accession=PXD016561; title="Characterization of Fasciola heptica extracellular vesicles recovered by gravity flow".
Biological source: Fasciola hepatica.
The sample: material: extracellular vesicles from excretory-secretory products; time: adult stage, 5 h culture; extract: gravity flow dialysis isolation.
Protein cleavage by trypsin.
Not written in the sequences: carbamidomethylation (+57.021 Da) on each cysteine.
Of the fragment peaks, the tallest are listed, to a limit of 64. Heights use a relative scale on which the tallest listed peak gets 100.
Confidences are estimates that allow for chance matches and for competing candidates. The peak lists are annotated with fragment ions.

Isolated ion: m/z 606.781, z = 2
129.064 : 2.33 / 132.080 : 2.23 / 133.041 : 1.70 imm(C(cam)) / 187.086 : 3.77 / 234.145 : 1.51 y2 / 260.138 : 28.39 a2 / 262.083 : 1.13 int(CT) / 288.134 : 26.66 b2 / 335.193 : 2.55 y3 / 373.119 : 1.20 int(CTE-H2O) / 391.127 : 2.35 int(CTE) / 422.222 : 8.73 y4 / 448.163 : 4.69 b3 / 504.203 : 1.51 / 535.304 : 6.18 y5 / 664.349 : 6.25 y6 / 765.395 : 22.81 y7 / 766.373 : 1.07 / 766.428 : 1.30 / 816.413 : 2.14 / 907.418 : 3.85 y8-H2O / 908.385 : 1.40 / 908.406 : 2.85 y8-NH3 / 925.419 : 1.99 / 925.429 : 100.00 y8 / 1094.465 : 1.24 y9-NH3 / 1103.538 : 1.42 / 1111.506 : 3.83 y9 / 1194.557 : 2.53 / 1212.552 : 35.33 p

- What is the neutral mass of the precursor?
  1211.547 Da, which is the difference m/z − 1.00728 multiplied by 2.

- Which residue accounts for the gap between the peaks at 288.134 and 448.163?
  The step is 160.029; cysteine (C) with carbamidomethylation has residue mass 160.031 and matches it.

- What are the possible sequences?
  TWCTEISTSK
Assignment confidence: secure

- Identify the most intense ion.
  m/z 925.429 represents y8, namely the last 8 residues (CTEISTSK), charge 1+.

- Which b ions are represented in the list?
  b2 and b3.

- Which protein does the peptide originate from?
  Acid sphingomyelinase phosphodiesterase 3a (D915_005499, A0A4E0RSZ7), residues 142 to 151.